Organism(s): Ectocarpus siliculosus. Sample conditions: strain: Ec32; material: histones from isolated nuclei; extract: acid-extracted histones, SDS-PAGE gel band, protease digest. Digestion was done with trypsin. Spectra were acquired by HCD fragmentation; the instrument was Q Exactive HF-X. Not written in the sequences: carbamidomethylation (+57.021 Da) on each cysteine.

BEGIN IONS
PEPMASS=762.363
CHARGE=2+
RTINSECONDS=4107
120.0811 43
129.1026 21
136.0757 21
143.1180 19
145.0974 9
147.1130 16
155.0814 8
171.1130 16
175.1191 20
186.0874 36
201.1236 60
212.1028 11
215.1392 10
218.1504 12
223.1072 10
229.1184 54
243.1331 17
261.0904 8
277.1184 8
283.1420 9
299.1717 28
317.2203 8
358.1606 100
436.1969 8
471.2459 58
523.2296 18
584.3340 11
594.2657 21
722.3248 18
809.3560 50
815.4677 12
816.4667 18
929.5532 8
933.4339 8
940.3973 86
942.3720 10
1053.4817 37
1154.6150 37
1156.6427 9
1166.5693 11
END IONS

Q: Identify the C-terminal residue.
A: Arginine, i.e. R.

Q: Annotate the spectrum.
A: y1 = 175.1191, a2 = 201.1236, int. IE-CO = 215.1392, b2 = 229.1184, int. IE = 243.1331, b3 = 358.1606, y3 = 436.1969, b4 = 471.2459, y4 = 523.2296, b5 = 584.3340, y5 = 594.2657, y6 = 722.3248, y7 = 809.3560, y8 = 940.3973, y9 = 1053.4817, y10 = 1166.5693

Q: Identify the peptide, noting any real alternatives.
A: DIELIMSQASCTR
Certainty: 99%

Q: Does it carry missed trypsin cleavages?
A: No missed cleavages.

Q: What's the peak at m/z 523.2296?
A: The peak at m/z 523.2296 is y4: the last 4 residues (SCTR), charge 1+.

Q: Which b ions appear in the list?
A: b2, b3, b4 and b5.

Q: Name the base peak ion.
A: mz=358.1606; ion=b3; description=the first 3 residues (DIE), charge 1+